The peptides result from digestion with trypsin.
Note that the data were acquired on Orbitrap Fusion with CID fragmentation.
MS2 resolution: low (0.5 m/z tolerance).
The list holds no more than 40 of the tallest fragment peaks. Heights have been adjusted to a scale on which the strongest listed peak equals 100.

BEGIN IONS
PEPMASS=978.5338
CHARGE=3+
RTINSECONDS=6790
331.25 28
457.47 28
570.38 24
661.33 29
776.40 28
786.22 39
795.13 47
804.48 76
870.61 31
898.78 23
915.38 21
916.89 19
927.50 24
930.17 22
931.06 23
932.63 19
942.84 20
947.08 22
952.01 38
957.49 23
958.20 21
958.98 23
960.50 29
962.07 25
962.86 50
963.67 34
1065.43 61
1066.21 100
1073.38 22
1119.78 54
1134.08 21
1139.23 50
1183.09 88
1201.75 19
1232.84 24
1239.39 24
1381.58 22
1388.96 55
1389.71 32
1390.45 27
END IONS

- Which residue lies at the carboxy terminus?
  Lysine, K.

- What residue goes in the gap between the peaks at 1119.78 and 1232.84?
  The two peaks differ by 113.06; this matches leucine or isoleucine (L/I), residue mass 113.08.

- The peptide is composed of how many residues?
  Its length is 21 residues.

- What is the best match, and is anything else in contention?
  (tmt)-LNISFPATGC(cam)QK(ac)LIEVDDERK(tmt)
Confidence: very high
Alternative assignments: n/a

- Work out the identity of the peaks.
  331.25 [y3²⁺], 457.47 [b2], 570.38 [b3], 661.33 [y3], 776.40 [y4], 795.13 [b12²⁺], 804.48 [b5], 931.06 [y13²⁺], 1065.43 [y16²⁺], 1073.38 [b8], 1119.78 [y7], 1139.23 [y17²⁺], 1183.09 [y18²⁺], 1201.75 [b19²⁺], 1232.84 [y8], 1239.39 [y19²⁺]

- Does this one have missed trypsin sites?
  n = 1; after R20.

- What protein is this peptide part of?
  Small ribosomal subunit protein eS6 (RPS6, P62753), residues 3 to 23.

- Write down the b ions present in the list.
  b2, b3, b5, b8, b12 and b19.

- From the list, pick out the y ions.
  y3, y4, y7, y8, y13, y16, y17, y18 and y19.